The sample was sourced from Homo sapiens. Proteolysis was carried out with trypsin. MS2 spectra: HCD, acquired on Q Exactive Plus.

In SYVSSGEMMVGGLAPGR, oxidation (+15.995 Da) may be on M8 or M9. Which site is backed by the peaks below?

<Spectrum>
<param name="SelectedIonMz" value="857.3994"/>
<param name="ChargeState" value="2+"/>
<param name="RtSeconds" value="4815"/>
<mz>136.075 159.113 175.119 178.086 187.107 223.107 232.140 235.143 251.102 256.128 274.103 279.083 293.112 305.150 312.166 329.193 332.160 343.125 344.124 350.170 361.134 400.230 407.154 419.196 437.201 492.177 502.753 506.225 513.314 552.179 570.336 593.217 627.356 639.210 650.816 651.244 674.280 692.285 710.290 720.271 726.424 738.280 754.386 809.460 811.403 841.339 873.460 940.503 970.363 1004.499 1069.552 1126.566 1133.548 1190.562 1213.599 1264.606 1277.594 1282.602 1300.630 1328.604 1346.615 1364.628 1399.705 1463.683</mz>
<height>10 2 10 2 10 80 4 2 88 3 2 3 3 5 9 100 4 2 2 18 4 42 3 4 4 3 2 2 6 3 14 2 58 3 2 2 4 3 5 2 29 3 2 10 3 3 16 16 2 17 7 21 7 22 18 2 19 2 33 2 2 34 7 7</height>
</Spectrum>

Evidence: b8 at 841.339 and y9 at 873.460. Fits M9. Does not fit M8. The peptide is SYVSSGEMM(ox)VGGLAPGR, with the modification on M9.

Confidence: very strong
Ions assigned:
329.193: y3
251.102: b2
223.107: a2
627.356: y7
400.230: y4
1364.628: y14
1300.630: y14-CH4SO
726.424: y8
1190.562: y12
1126.566: y12-CH4SO
1277.594: y13
350.170: b3
1213.599: y13-CH4SO
1004.499: y10
873.460: y9
940.503: y10-CH4SO
570.336: y6
187.107: int(VS)
809.460: y9-CH4SO
175.119: y1
136.075: imm(Y)
312.166: y3-NH3
1463.683: y15
1133.548: y11
1399.705: y15-CH4SO
513.314: y5
232.140: y2
437.201: b4
361.134: int(SSGE)
419.196: b4-H2O
332.160: b3-H2O
692.285: b7-H2O
279.083: int(MM(ox))
841.339: b8
159.113: int(VS-CO)
274.103: int(SGE)
1346.615: y14-H2O
970.363: b9-H2O
506.225: b5-H2O
502.753: y10 2+